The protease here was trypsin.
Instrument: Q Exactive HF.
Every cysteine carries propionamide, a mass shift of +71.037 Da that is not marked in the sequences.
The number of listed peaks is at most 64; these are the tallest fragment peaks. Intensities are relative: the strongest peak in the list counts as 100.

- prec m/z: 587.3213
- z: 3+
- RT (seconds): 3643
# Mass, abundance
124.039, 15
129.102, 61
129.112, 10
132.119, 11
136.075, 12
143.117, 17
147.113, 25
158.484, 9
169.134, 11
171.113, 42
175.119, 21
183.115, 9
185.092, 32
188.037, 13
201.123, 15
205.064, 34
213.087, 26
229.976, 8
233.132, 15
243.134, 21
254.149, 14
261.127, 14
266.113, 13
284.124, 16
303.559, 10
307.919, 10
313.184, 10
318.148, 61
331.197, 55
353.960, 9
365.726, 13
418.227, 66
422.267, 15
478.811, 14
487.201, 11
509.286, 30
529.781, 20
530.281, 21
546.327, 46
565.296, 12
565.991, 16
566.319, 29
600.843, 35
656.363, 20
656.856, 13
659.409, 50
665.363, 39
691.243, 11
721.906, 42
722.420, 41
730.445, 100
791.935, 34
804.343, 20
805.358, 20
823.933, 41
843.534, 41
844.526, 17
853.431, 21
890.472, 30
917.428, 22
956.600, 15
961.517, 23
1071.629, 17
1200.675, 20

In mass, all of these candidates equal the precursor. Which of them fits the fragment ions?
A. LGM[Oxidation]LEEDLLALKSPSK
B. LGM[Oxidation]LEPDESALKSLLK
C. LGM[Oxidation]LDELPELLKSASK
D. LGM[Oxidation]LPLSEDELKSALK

Choose A, LGM[Oxidation]LEEDLLALKSPSK. Matched ions (b and y): 21 for A, 8 for B, 6 for C and 6 for D.

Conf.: very high
Peak identities: y1 at 147.113 | y3 at 331.197 | y4 at 418.227 | y5 at 546.327 | y6 at 659.409 | y7 at 730.445 | y7^2 at 365.726 | y8 at 843.534 | y8^2 at 422.267 | y9 at 956.600 | y9^2 at 478.811 | y10 at 1071.629 | y11 at 1200.675 | y11^2 at 600.843 | y12^2 at 665.363 | y13^2 at 721.906 | y15^2 at 823.933 | b2 at 171.113 | b3 at 318.148 | b7 at 804.343 | b8 at 917.428 | y1-18 at 129.102 | y3-18 at 313.184 | y12-18^2 at 656.363 | y12-17^2 at 656.856 | y15-64^2 at 791.935 | b3-64 at 254.149 | b8-64 at 853.431 | a2 at 143.117 | precursor-64^3 at 565.991 | SP internal at 185.092 | GM[Oxidation] internal at 205.064 | M[Oxidation]L-28 internal at 233.132 | LE internal at 243.134 | M[Oxidation]L internal at 261.127 | LEED internal at 487.201